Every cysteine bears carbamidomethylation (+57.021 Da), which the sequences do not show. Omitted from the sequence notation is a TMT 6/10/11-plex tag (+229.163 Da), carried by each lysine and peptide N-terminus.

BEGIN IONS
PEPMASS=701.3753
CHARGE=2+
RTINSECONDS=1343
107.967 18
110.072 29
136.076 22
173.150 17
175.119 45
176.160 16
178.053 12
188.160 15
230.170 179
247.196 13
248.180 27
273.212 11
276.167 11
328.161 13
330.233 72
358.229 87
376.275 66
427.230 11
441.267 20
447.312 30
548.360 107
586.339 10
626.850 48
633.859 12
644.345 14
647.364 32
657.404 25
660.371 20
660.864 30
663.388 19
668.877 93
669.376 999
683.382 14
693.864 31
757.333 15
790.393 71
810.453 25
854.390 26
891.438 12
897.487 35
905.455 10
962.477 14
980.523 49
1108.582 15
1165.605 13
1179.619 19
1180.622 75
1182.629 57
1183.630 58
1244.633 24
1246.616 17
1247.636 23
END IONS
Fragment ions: 376.275: y1, 447.312: y2, 548.360: y3, 663.388: y4, 810.453: y5, 897.487: y6, 358.229: b1, 854.390: b5, 980.523: y7-CH4SO, 441.267: b2-CH4SO, 790.393: b5-CH4SO, 891.438: b6-CH4SO, 962.477: b7-CH4SO, 330.233: a1, 669.376: prec-CH4SO++, 230.170: tag ion
Potential peptides:
#1 QM(+15.99)SFDTAK | confident
Modifications: oxidation on M2; Precursor error: -1.1 ppm; Intensity explained: 66%; Cleavages seen: 7 of 7; Peptide ends: one end was not made by the enzyme; Residues the ladder does not order: none

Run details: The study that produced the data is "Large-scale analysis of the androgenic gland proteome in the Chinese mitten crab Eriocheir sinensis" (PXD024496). Sample from Eriocheir sinensis. Recorded for this sample: material: androgenic gland. Proteolytic enzyme: trypsin. Data were collected with HCD fragmentation on Q Exactive HF.